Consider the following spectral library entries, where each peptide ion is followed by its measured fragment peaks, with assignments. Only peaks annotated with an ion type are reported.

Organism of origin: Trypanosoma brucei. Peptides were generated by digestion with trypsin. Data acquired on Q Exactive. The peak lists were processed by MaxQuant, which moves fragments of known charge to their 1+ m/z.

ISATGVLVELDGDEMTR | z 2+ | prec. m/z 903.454
175.120	21	y1
183.113	12	b2-H2O
201.124	10	b2
254.150	14	b3-H2O
258.144	14	internal TGV
317.147	11	internal SATG
329.183	8	internal ATGV
501.308	9	a6
511.289	28	b6-H2O
529.300	23	b6
536.251	25	y4
639.309	9	y11(2+)
708.299	63	y6
823.324	29	y7
1047.442	13	y9-H2O
1065.453	88	y9
1164.524	88	y10
1277.605	100	y11
1376.674	14	y12
1433.701	22	y13
ID confidence: 0.99

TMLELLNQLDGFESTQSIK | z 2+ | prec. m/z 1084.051
101.072	22	Imm-Q
102.056	17	Imm-E
120.081	68	Imm-F
129.103	91	y1-H2O
130.086	30	y1-NH3
147.113	27	y1
205.100	34	a2
233.096	100	b2
346.179	38	b3
475.224	73	b4
560.308	16	a5
570.295	30	b5-H2O
576.338	21	y5
588.298	17	b5
663.369	33	y6
792.400	33	y7
996.500	57	y9
1111.522	35	y10
1224.602	69	y11
1357.696	17	b12-H2O
1466.684	26	y13
ID confidence: 0.99

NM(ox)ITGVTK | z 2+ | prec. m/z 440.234
129.103	100	y1-H2O
130.086	29	y1-NH3
147.113	51	y1
198.087	13	b2-CH4SO
230.150	10	y2-H2O
245.059	9	b2-NH3
248.161	41	y2
258.145	10	internal TGV
262.086	41	b2
404.252	22	y4
505.299	89	y5
618.384	63	y6
ID confidence: 0.99

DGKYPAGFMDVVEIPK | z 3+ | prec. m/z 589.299
102.055	8	Imm-E
104.053	24	Imm-M
120.081	100	Imm-F
129.102	23	y1-H2O
130.087	6	y1-NH3
136.076	26	Imm-Y
147.113	18	y1
226.120	3	internal PAG
226.155	3	y2-H2O
244.166	38	y2
276.134	11	internal AGF
301.151	3	b3
314.171	2	internal DVV
357.249	5	y3
443.216	10	internal DVVE
464.211	5	b4
486.291	3	y4
585.354	9	y5
689.325	17	b7
799.457	14	y7
836.395	11	b8
930.493	7	y8
ID confidence: 0.99

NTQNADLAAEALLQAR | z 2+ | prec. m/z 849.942
101.072	27	Imm-Q
143.081	4	internal AA
175.119	18	y1
186.088	3	internal NA
188.103	10	a2
198.087	7	b2-H2O
199.181	11	internal LL-CO
212.103	4	internal TQ-H2O
215.114	4	internal QN-CO
216.098	13	b2
227.176	9	internal LL
230.114	8	internal TQ
243.109	11	internal QN
246.157	8	y2
326.145	14	b3-H2O
344.157	9	b3
374.215	18	y3
441.172	3	b4-NH3
458.196	5	b4
487.300	21	y4
512.210	11	b5-NH3
529.235	15	b5
600.386	17	y5
627.236	7	b6-NH3
644.263	5	b6
671.420	35	y6
740.321	6	b7-NH3
800.464	38	y7
811.358	4	b8-NH3
871.501	87	y8
942.539	100	y9
1055.626	50	y10
1170.651	66	y11
1241.686	37	y12
1338.693	5	y13-NH3
1355.732	47	y13
1483.778	3	y14
ID confidence: 0.99